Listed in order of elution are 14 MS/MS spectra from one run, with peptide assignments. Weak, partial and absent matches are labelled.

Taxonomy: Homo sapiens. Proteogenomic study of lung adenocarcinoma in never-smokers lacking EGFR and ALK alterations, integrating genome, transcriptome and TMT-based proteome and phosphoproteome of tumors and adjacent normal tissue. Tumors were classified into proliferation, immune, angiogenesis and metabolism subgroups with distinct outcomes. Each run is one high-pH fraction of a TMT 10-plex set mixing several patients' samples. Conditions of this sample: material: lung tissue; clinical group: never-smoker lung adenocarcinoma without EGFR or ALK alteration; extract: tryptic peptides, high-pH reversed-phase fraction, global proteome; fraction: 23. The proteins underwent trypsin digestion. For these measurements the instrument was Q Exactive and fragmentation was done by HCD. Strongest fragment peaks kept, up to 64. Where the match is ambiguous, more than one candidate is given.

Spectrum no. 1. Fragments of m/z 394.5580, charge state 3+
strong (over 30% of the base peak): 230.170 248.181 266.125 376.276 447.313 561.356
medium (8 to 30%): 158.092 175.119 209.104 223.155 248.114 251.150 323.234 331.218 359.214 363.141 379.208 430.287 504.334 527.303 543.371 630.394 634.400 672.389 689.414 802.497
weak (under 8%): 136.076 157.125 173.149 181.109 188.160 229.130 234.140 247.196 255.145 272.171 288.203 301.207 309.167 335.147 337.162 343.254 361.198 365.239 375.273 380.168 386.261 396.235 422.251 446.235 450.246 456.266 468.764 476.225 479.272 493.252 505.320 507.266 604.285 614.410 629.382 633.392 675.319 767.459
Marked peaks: y1 +R at 175.119 | y3 +GF at 379.208 | y5 +AG at 507.266 | b1 +(tmt)-L at 343.254 | b2 +S at 430.287 | b6 at 672.389 | y1-NH3 at 158.092 | y3-H2O at 361.198 | y7-NH3 at 604.285 | y8-NH3 at 675.319 | intact tag at 230.170
Peptide: (tmt)-LSGAGGAGGFR via the M+3 peak
Confidence in the match: uncertain

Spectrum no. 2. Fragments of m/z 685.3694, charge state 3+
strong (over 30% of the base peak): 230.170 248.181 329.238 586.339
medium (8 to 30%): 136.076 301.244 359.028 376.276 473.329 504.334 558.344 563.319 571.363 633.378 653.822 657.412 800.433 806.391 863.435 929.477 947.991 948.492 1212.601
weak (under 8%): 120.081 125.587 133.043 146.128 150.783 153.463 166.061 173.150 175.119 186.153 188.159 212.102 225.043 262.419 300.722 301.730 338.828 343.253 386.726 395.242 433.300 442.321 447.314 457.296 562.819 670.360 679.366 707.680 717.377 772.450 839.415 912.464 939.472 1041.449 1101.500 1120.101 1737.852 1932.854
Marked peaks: y1 +K(tmt) at 376.276 | y2 +A at 447.314 | y3 +G at 504.334 | y4 +E at 633.378 | y5 2+ +R at 395.242 | y8 2+ +YTA at 562.819 | y12 2+ at 806.391 | b1 +(tmt)-V at 329.238 | b2 +I at 442.321 | b3 +E at 571.363 | b5 +DN at 800.433 | b6 +E at 929.477 | b13 2+ at 839.415 | y5-NH3 at 772.450 | y5-NH3 2+ at 386.726 | a1 at 301.244 | precursor-NH3 3+ at 679.366 | immonium Y at 136.076 | intact tag at 230.170 | y8 2+ iso1 at 563.319
Peptide: (tmt)-VIEDNEYTAREGAK(tmt) via the M+1 peak
Confidence in the match: secure

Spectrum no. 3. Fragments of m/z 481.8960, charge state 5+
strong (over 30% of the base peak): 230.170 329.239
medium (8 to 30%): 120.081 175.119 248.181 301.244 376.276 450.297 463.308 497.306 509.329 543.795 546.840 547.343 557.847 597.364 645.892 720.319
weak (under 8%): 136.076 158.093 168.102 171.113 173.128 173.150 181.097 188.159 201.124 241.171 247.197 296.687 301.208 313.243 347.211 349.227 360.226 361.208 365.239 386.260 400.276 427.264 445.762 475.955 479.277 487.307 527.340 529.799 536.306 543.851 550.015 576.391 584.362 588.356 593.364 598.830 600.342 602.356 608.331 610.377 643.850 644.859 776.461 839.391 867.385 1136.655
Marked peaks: y1 +K(tmt) at 376.276 | y6 2+ at 497.306 | y7 2+ +V at 546.840 | y8 2+ +T at 597.364 | y9 2+ +P at 645.892 | y10 3+ +K(tmt) at 550.015 | b1 +(tmt)-V at 329.239 | b3 +PT at 527.340 | b6 2+ +TEK(tmt) at 557.847 | y4-NH3 at 776.461 | y8-H2O 2+ at 588.356 | b3-H2O at 509.329 | b4-H2O at 610.377 | a1 at 301.244 | int(EK(tmt)P) at 584.362 | immonium F at 120.081 | intact tag at 230.170 | y7 2+ iso1 at 547.343
Peptide: (tmt)-VPTTEK(tmt)PTVTVNFRK(tmt) via the M+1 peak
Confidence in the match: secure

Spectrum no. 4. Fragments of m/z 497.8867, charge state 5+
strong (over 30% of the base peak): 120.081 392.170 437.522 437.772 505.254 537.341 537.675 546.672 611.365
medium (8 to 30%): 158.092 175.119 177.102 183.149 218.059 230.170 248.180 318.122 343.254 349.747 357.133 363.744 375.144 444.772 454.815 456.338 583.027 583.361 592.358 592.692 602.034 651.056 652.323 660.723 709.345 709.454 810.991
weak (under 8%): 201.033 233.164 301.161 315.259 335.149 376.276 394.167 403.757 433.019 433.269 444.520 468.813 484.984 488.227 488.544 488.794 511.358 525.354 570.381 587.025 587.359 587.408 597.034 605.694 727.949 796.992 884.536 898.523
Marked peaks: y1 +R at 175.119 | y2 +C(cam) at 335.149 | y3 +G at 392.170 | y4 +I at 505.254 | y5 +F at 652.323 | y6 +G at 709.345 | y8 2+ +EH at 488.227 | b1 +(tmt)-L at 343.254 | b2 +I at 456.338 | b3 +N at 570.381 | b4 2+ +R at 363.744 | b6 2+ +PI at 468.813 | b7 2+ +I at 525.354 | b12 3+ at 546.672 | b13 3+ +H at 592.358 | b14 3+ +G at 611.365 | y1-NH3 at 158.092 | y2-NH3 at 318.122 | y3-NH3 at 375.144 | b4-NH3 at 709.454 | b5-NH3 2+ at 403.757 | b12-NH3 2+ at 810.991 | a1 at 315.259 | int(GC(cam)) at 218.059 | immonium F at 120.081 | intact tag at 230.170 | b13 3+ iso1 at 592.692
Peptide: (tmt)-LINRPIIVFRGEHGFIGC(cam)R via the M+2 peak
Confidence in the match: secure

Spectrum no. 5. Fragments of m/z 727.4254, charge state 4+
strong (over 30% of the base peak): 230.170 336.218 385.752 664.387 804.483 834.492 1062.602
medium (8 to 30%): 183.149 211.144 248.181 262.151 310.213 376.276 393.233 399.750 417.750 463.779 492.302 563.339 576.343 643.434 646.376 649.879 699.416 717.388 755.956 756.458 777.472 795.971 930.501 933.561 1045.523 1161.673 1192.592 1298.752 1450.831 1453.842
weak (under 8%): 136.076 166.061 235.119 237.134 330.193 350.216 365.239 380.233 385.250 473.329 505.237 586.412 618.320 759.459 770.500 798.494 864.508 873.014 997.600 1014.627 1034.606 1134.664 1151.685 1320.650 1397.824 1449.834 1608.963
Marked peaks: y1 +K(tmt) at 376.276 | y3 +PI at 586.412 | y4 +G at 643.434 | y7 +TNR at 1014.627 | y8 +H at 1151.685 | y8 2+ at 576.343 | y10 +VF at 1397.824 | y10 2+ at 699.416 | y11 2+ +L at 755.956 | y13 2+ +HP at 873.014 | b1 +(tmt)-Y at 393.233 | b2 +V at 492.302 | b3 +A at 563.339 | b4 +T at 664.387 | b5 +L at 777.472 | b6 +G at 834.492 | b7 +V at 933.561 | b8 +E at 1062.602 | b9 +V at 1161.673 | y7-NH3 at 997.600 | y8-NH3 at 1134.664 | y12-NH3 2+ at 795.971 | b4-H2O at 646.376 | b5-H2O at 759.459 | a1 at 365.239 | a8 at 1034.606 | int(PL-CO) at 183.149 | int(PL) at 211.144 | int(HP) at 235.119 | int(VH) at 237.134 | int(PLV) at 310.213 | immonium Y at 136.076 | intact tag at 230.170 | y11 2+ iso1 at 756.458
Peptide: (tmt)-YVATLGVEVHPLVFHTNRGPIK(tmt) via the M+1 peak
Confidence in the match: secure

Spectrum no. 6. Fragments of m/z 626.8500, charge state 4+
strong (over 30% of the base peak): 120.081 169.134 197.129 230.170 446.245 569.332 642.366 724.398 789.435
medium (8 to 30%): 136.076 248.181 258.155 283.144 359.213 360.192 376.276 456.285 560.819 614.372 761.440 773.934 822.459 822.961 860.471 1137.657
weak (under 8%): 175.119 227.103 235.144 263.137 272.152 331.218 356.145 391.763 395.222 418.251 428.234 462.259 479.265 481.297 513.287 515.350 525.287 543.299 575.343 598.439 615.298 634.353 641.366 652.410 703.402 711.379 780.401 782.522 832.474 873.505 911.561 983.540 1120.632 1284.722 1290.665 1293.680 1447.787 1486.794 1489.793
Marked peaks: y1 +K(tmt) at 376.276 | y4 +LHR at 782.522 | y4 2+ at 391.763 | y5 +E at 911.561 | y5 2+ at 456.285 | y7 +PE at 1137.657 | y7 2+ at 569.332 | y8 +F at 1284.722 | y9 +Y at 1447.787 | y9 2+ at 724.398 | y10 2+ +V at 773.934 | y11 2+ +P at 822.459 | b1 +(tmt)-E at 359.213 | b2 +S at 446.245 | b3 +P at 543.299 | b4 +V at 642.366 | b5 +F at 789.435 | b6 +A at 860.471 | y2-NH3 at 515.350 | y3-NH3 at 652.410 | y7-NH3 at 1120.632 | y7-NH3 2+ at 560.819 | y8-NH3 2+ at 634.353 | b2-H2O at 428.234 | b3-H2O at 525.287 | a1 at 331.218 | a2 at 418.251 | a4 at 614.372 | a5 at 761.440 | a6 at 832.474 | int(PV-CO) at 169.134 | int(PV) at 197.129 | int(PE) at 227.103 | int(VY-CO) at 235.144 | int(VY) at 263.137 | int(PEE) at 356.145 | int(PVY) at 360.192 | immonium F at 120.081 | immonium Y at 136.076 | intact tag at 230.170 | y11 2+ iso1 at 822.961
Peptide: (tmt)-ESPVFAPVYFPEELHRK(tmt) via the M+1 peak
Confidence in the match: secure

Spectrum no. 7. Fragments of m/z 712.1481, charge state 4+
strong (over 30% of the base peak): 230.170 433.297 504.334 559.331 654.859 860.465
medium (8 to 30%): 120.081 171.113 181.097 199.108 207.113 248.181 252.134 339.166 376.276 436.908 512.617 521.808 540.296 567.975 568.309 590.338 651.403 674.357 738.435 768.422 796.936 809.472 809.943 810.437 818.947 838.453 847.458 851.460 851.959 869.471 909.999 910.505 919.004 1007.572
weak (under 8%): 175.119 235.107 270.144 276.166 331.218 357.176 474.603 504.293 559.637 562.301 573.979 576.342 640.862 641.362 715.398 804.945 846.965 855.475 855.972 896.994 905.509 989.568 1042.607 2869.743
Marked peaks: y1 +K(tmt) at 376.276 | y2 +G at 433.297 | y3 +A at 504.334 | y4 +F at 651.403 | y5 +S at 738.435 | y6 +A at 809.472 | y8 +PT at 1007.572 | y8 2+ at 504.293 | y21 3+ at 838.453 | b1 +(tmt)-T at 331.218 | b3 +ID at 559.331 | b4 +D at 674.357 | b7 +RIV at 1042.607 | b7 2+ at 521.808 | b8 2+ +H at 590.338 | b9 2+ +E at 654.859 | b9 3+ at 436.908 | b10 3+ +L at 474.603 | b11 2+ +N at 768.422 | b11 3+ at 512.617 | b12 2+ +T at 818.947 | b13 2+ +T at 869.471 | b14 2+ +V at 919.004 | y8-H2O at 989.568 | b12-H2O 2+ at 809.943 | b12-NH3 2+ at 810.437 | b13-H2O 2+ at 860.465 | b14-H2O 2+ at 909.999 | int(PT-CO) at 171.113 | int(PT-H2O) at 181.097 | int(PT) at 199.108 | int(SF-CO) at 207.113 | int(SF) at 235.107 | int(PTA-H2O) at 252.134 | int(PTA) at 270.144 | int(ELN-H2O) at 339.166 | int(ELN) at 357.176 | immonium F at 120.081 | intact tag at 230.170 | b14-H2O 2+ iso1 at 910.505
Peptide: (tmt)-TIDDRIVHELNTTVPTASFAGK(tmt) via the M+2 peak
Confidence in the match: secure

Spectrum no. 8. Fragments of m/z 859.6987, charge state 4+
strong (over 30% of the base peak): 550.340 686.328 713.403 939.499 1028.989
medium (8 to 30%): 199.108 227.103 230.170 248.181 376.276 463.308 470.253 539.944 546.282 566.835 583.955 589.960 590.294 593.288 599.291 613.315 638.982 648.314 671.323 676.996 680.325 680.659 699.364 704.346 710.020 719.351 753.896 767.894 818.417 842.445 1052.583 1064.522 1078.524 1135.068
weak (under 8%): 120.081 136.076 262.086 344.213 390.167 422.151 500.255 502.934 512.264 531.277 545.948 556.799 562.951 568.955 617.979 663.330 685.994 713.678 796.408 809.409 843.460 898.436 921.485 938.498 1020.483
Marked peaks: y1 +K(tmt) at 376.276 | y2 +S at 463.308 | y3 +S at 550.340 | y4 +Y at 713.403 | y5 +E at 842.445 | y6 +P at 939.499 | y6 2+ at 470.253 | y7 +L at 1052.583 | b1 +(tmt)-N at 344.213 | b4 +GPD at 613.315 | b7 2+ +TER at 500.255 | b8 2+ +L at 556.799 | b11 2+ +PTS at 699.364 | b12 2+ +H at 767.894 | b12 3+ at 512.264 | b13 2+ +T at 818.417 | b13 3+ at 545.948 | b14 2+ +C(cam) at 898.436 | b14 3+ at 599.291 | b15 3+ +F at 648.314 | b16 2+ +N at 1028.989 | b16 3+ at 686.328 | b17 2+ +V at 1078.524 | b17 3+ at 719.351 | b18 2+ +L at 1135.068 | y6-H2O at 921.485 | b13-H2O 2+ at 809.409 | b16-NH3 2+ at 1020.483 | int(PT) at 199.108 | int(PE) at 227.103 | int(TC(cam)) at 262.086 | int(PEY) at 390.167 | int(C(cam)FN) at 422.151 | immonium F at 120.081 | immonium Y at 136.076 | intact tag at 230.170 | b13 3+ iso1 at 546.282
Peptide: (tmt)-NGPDTERLPTSHTC(cam)FNVLLLPEYSSK(tmt) via the M+2 peak
Confidence in the match: secure

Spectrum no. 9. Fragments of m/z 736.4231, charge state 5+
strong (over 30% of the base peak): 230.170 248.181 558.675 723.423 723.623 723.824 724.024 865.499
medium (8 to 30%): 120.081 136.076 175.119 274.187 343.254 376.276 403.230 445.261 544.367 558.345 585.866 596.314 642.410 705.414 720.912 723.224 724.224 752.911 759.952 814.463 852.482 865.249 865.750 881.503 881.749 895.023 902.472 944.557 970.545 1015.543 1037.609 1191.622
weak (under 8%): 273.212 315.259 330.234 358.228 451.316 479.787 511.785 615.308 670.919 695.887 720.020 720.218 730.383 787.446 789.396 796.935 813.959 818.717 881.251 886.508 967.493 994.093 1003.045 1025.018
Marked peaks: y1 +K(tmt) at 376.276 | y3 +PA at 544.367 | y4 2+ +K(tmt) at 451.316 | y10 3+ at 558.675 | y11 2+ +D at 895.023 | y12 2+ +V at 944.557 | y13 2+ +V at 994.093 | y14 2+ +S at 1037.609 | b1 +(tmt)-L at 343.254 | b7 2+ at 511.785 | b11 2+ at 695.887 | b12 2+ +N at 752.911 | y11-NH3 2+ at 886.508 | a1 at 315.259 | precursor-CH4SO 5+ at 723.423 | immonium F at 120.081 | intact tag at 230.170 | precursor-CH4SO 5+ iso1 at 723.623 | precursor-CH4SO 5+ iso2 at 723.824 | precursor-CH4SO 5+ iso3 at 724.024
Peptide: (tmt)-LTGM(ox)AFRVPTANVSVVDLTC(cam)RLEK(tmt)PAK(tmt) via the M+1 peak
Confidence in the match: probable

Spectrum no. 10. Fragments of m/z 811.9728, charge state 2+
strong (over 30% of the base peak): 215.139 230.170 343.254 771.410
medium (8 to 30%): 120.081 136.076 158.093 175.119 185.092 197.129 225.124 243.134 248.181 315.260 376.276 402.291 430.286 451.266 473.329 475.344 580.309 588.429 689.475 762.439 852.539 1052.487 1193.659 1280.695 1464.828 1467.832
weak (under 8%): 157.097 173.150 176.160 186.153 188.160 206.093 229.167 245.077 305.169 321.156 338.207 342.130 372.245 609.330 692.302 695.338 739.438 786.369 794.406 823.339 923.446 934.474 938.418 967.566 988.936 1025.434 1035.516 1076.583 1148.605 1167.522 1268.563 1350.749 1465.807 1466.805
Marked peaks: y2 +K(tmt)V at 475.344 | y3 +L at 588.429 | y4 +T at 689.475 | y5 +Y at 852.539 | y6 +D at 967.566 | y8 +PE at 1193.659 | y9 +S at 1280.695 | b1 +(tmt)-L at 343.254 | b2 +S at 430.286 | b5 +PED at 771.410 | b6 +Y at 934.474 | b7 +T at 1035.516 | b8 +L at 1148.605 | a1 at 315.260 | a2 at 402.291 | int(PED) at 342.130 | immonium Y at 136.076 | intact tag at 230.170
Peptide: (tmt)-LSPEDYTLK(tmt)V
Confidence in the match: secure

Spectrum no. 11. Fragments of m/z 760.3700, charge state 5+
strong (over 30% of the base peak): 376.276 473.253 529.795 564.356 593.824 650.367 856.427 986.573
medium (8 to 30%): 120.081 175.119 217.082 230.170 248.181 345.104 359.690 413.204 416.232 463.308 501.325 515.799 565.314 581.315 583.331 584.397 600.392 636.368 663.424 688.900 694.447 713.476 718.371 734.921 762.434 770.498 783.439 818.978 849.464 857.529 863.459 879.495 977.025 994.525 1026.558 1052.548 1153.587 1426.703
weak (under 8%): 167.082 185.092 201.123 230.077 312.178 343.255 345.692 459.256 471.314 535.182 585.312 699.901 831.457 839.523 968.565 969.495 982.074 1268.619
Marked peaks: y1 +R at 175.119 | y2 +H at 312.178 | y5 +SAL at 583.331 | y8 +GTD at 856.427 | b3 +(tmt)-TYS at 581.315 | b4 +H at 718.371 | b4 2+ at 359.690 | b5 +L at 831.457 | b5 2+ at 416.232 | b6 2+ +N at 473.253 | b7 2+ +I at 529.795 | b8 2+ +A at 565.314 | b9 2+ +G at 593.824 | b10 2+ +L at 650.367 | b11 2+ +V at 699.901 | y10-H2O at 1052.548 | y12-CH4SO at 1268.619 | b9-NH3 2+ at 585.312 | int(SI) at 201.123 | int(TD) at 217.082 | int(DN) at 230.077 | int(DND) at 345.104 | immonium F at 120.081 | intact tag at 230.170
Peptide: (tmt)-TYSHLNIAGLVGSIDNDFC(cam)GTDM(ox)TIGTDSALHR via the M+1 peak
Confidence in the match: probable

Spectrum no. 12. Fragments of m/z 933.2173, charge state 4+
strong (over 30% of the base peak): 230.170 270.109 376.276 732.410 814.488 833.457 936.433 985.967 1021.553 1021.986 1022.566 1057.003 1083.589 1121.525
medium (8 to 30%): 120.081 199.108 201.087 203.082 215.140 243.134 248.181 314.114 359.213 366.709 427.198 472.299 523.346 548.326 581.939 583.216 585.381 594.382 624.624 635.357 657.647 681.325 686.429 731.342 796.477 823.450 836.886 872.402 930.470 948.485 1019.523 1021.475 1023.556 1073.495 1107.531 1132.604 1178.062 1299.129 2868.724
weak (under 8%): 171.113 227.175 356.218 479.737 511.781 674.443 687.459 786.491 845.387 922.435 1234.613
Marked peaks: y1 +K(tmt) at 376.276 | y3 +GD at 548.326 | y4 +S at 635.357 | y5 +P at 732.410 | y5 2+ at 366.709 | y6 +T at 833.457 | y7 +D at 948.485 | y8 +A at 1019.523 | y9 +I at 1132.604 | b1 +(tmt)-E at 359.213 | b5 at 731.342 | b6 +N at 845.387 | b8 +LD at 1073.495 | b13 2+ at 836.886 | b14 2+ +A at 872.402 | b15 2+ +Q at 936.433 | b16 2+ +V at 985.967 | b18 2+ +AA at 1057.003 | b19 2+ +E at 1121.525 | b20 2+ +I at 1178.062 | b21 2+ +L at 1234.613 | b22 2+ +E at 1299.129 | y7-H2O at 930.470 | int(VA) at 171.113 | int(TP) at 199.108 | int(AE) at 201.087 | int(EI-CO) at 215.140 | int(IL) at 227.175 | int(EI) at 243.134 | int(EIL) at 356.218 | intact tag at 230.170
Peptide: (tmt)-EEGGENLDQAREDAQVAAEILEIADTPSGDK(tmt) via the M+1 peak
Confidence in the match: secure

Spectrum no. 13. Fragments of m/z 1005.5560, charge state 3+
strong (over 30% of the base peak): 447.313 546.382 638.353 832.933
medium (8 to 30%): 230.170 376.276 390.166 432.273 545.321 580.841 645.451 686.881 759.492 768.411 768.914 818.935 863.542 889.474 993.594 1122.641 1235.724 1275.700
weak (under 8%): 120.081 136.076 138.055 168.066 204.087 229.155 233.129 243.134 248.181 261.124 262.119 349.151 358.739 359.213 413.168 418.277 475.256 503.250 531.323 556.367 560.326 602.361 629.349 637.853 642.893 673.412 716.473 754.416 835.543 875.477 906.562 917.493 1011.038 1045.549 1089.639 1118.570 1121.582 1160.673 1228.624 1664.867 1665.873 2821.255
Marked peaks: y1 +K(tmt) at 376.276 | y2 +A at 447.313 | y3 +V at 546.382 | y4 +V at 645.451 | y5 +N at 759.492 | y6 +F at 906.562 | y7 +S at 993.594 | y8 +E at 1122.641 | y9 +I at 1235.724 | b1 +(tmt)-E at 359.213 | b2 +K(tmt) at 716.473 | b2 2+ at 358.739 | b3 +F at 863.542 | b3 2+ at 432.273 | b5 +PE at 1089.639 | b5 2+ at 545.321 | b6 +A at 1160.673 | b6 2+ at 580.841 | b7 +D at 1275.700 | b7 2+ at 638.353 | b8 2+ +P at 686.881 | b9 2+ +Y at 768.411 | b10 +E at 1664.867 | b10 2+ at 832.933 | b11 2+ +I at 889.474 | b7-H2O 2+ at 629.349 | b14-NH3 2+ at 1045.549 | a3 at 835.543 | int(PY-CO) at 233.129 | int(EI) at 243.134 | int(PY) at 261.124 | int(FN) at 262.119 | int(SFN) at 349.151 | int(PYE) at 390.166 | int(PEAD) at 413.168 | int(PYEI) at 503.250 | immonium F at 120.081 | immonium Y at 136.076 | intact tag at 230.170 | b9 2+ iso1 at 768.914 | b10 iso1 at 1665.873
Peptide: (tmt)-EK(tmt)FPEADPYEIIESFNVVAK(tmt) via the M+2 peak
Confidence in the match: secure

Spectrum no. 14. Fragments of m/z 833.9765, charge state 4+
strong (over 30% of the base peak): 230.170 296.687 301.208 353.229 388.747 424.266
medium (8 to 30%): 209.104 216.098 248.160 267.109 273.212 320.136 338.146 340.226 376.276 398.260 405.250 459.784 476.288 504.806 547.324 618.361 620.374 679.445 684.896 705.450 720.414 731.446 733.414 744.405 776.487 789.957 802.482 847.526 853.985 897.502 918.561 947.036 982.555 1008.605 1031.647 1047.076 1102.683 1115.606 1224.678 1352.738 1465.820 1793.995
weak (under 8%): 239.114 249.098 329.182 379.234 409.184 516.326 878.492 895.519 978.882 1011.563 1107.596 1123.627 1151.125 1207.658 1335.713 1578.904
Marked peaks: y1 +K(tmt) at 376.276 | y3 +FR at 679.445 | y3 2+ at 340.226 | y5 +SE at 895.519 | y6 +L at 1008.605 | y6 2+ at 504.806 | y7 +D at 1123.627 | y8 +T at 1224.678 | y9 +Q at 1352.738 | y10 +L at 1465.820 | y10 2+ at 733.414 | y11 +L at 1578.904 | y11 2+ at 789.957 | y12 2+ +Q at 853.985 | y13 +S at 1793.995 | y13 2+ at 897.502 | y14 2+ +V at 947.036 | y15 2+ +A at 982.555 | y16 2+ +E at 1047.076 | y17 2+ +H at 1115.606 | y18 2+ +A at 1151.125 | y19 2+ +L at 1207.658 | y25 3+ at 978.882 | b1 +(tmt)-A at 301.208 | b2 +P at 398.260 | b5 +PPL at 705.450 | b6 +A at 776.487 | b7 +A at 847.526 | b8 +A at 918.561 | b9 +L at 1031.647 | b10 +A at 1102.683 | b11 2+ +H at 620.374 | b12 2+ +E at 684.896 | b13 2+ +A at 720.414 | y5-NH3 at 878.492 | y9-NH3 at 1335.713 | a1 at 273.212 | int(AH) at 209.104 | int(SQ) at 216.098 | int(HE-CO) at 239.114 | int(HE-H2O) at 249.098 | int(HE) at 267.109 | int(AHE-H2O) at 320.136 | int(SQL) at 329.182 | int(AHE) at 338.146 | int(PPLA) at 379.234 | int(PPPL) at 405.250 | int(AHEA) at 409.184 | int(PPPLA) at 476.288 | int(PPPLAA) at 547.324 | intact tag at 230.170
Peptide: (tmt)-APPPLAAALAHEAVSQLLQTDLSEFRK(tmt) via the M+1 peak
Confidence in the match: secure